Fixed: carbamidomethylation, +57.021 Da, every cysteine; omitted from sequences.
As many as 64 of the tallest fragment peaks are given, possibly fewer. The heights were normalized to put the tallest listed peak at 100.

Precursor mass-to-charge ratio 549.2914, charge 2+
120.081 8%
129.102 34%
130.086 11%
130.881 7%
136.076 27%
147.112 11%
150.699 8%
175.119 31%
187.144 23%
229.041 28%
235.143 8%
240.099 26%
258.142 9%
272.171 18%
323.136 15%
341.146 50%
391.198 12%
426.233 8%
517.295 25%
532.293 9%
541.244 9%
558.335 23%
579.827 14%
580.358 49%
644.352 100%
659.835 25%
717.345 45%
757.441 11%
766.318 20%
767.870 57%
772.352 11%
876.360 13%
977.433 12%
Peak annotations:
- y1-H2O, 129.102
- y1-NH3, 130.086
- y1, 147.112
- b2, 240.099
- b3-H2O, 323.136
- b3, 341.146
- y3, 391.198
- p-CH4SO 2+, 517.295
- y5-CH4SO, 580.358
- y5, 644.352
- y6, 757.441
Putative peptide: (pyro)-QQTLPRPM(ox)K
Estimated confidence: 0.99
Runners-up: none
PTMs: cyclisation to pyroglutamate on the N-terminus and oxidation on M8; Chemical formula: C47H80N14O14S; Calculated mass: 1096.5699 Da; Precursor mass error: -1.5 ppm; Backbone bonds with an ion: 5 of 8; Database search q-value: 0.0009; Observed mass: 1096.568 Da; Order taken from the database: Q1-Q2, P5-R6, P7-M8

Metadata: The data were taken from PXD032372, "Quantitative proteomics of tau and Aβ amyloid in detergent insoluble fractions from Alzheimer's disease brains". This one is from Homo sapiens. Experimental condition: material: frontal cortex; clinical group: Alzheimer's disease. The digest was prepared with trypsin. MS2 spectra: HCD, acquired on Orbitrap Eclipse.